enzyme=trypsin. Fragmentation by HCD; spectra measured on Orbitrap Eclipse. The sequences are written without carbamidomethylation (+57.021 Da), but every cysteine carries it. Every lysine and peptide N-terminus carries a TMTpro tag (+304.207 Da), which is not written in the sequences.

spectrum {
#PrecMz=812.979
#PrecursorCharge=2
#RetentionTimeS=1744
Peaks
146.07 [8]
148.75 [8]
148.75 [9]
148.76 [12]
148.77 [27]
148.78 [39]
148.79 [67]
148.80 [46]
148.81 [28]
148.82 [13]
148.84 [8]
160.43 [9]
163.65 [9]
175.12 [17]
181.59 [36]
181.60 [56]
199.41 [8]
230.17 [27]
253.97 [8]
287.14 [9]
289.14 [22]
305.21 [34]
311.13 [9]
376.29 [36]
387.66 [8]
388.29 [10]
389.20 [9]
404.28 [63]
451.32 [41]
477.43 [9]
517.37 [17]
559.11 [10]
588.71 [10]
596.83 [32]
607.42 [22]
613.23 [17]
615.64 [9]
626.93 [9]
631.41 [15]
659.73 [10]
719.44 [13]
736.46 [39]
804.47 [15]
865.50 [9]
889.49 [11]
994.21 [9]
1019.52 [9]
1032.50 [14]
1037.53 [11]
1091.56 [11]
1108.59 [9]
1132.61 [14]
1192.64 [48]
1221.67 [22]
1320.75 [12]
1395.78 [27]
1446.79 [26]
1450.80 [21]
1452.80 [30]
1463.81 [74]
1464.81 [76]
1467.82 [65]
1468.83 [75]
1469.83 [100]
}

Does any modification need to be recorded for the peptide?
None.

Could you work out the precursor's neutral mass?
1623.943 Da, found by subtracting 1.00728 from the m/z and multiplying the difference by 2.

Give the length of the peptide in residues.
Residue count: 8.

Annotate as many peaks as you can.
  404.28 b1+
  451.32 y1+
  736.46 y3+
  376.29 a1+
  305.21 tag ion
  607.42 y2+
  1221.67 y7+
  517.37 b2+
  631.41 b3+
  804.47 p-NH3++
  719.44 y3-NH3+
  1091.56 y6-NH3+
  889.49 b5+
  1108.59 y6+
  865.50 y4+

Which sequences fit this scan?
VLNEEERK 99%

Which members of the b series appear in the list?
b1, b2, b3 and b5.

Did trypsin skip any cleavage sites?
1, after R7.

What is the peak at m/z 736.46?
For m/z 736.46, the assignment is y3+: the last 3 residues (ERK), charge 1+.